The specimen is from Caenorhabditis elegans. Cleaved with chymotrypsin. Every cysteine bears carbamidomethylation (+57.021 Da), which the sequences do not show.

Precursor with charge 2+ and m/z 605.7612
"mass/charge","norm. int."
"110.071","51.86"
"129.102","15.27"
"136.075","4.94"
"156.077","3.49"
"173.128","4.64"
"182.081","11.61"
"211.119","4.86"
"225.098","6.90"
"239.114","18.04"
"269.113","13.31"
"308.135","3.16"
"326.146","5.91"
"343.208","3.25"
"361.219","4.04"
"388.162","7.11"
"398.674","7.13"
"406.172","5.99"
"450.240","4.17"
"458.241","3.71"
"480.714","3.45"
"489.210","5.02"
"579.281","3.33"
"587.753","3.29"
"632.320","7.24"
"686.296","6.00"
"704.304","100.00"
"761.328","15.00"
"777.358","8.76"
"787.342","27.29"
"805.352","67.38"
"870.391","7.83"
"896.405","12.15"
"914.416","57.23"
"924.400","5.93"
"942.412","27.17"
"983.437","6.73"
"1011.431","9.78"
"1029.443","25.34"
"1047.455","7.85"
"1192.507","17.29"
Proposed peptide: VSRDMDTHSY (99%)
Modifications: none | Error: -0.5 ppm | Backbone bonds with an ion: 6 of 9 | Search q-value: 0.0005 | Taxon: Caenorhabditis elegans | Termini: one end was not made by the enzyme | Order taken from the database: V1-R3, M5-D6
Assignments: imm(H) 110.071, imm(Y) 136.075, y1 182.081, internal-TH-28 211.119, internal-HS 225.098, internal-TH 239.114, y2 269.113, internal-THS-18 308.135, internal-THS 326.146, b3 343.208, y3-18 388.162, y3 406.172, b4 458.241, y4-18 489.210, b6-18 686.296, b6 704.304, a7 777.358, b7-18 787.342, b7 805.352, a8 914.416, b8-18 924.400, b8 942.412, b9-18 1011.431, b9 1029.443